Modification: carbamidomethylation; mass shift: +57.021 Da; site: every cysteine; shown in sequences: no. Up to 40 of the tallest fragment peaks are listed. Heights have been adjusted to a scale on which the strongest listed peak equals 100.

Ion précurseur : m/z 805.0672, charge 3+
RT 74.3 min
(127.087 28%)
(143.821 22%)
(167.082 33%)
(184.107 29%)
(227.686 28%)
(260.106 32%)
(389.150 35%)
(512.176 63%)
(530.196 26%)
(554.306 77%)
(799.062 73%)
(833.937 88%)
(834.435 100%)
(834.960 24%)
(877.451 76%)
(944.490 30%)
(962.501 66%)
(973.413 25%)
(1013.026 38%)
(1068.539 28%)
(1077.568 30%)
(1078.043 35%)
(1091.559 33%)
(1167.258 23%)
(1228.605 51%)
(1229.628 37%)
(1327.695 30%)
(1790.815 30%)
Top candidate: QMETGLSPEIVHFNLYPQPGR - very strong, 99%
Modifications: none | Chemical formula: C108H165N29O32S | Error: -4.1 ppm | Intensity explained: 70% | Source protein: Endoplasmic reticulum mannosyl-oligosaccharide 1,2-alpha-mannosidase (MAN1B1, Q9UKM7) | Residues: 562-582 | Observed mass: 2412.180 Da
Annotated peaks: 260.106 = b2 | 389.150 = b3 | 530.196 = b5-17 | 554.306 = y5 | 799.062 = precursor-18^3+ | 833.937 = y14^2+ | 834.435 = y14^2+ isotope | 877.451 = y15^2+ | 944.490 = y8 | 962.501 = y17^2+ | 973.413 = b9 | 1013.026 = y18^2+ | 1068.539 = y19-18^2+ | 1077.568 = y19^2+ | 1091.559 = y9 | 1228.605 = y10 | 1327.695 = y11

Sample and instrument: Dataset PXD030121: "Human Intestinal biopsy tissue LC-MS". This one is from Homo sapiens. Experimental condition: material: colon biopsy tissue; clinical group: severe ulcerative colitis; treatment: none (no infliximab history). Digestion was done with trypsin. Acquisition details: instrument Orbitrap Exploris 480, fragmentation HCD.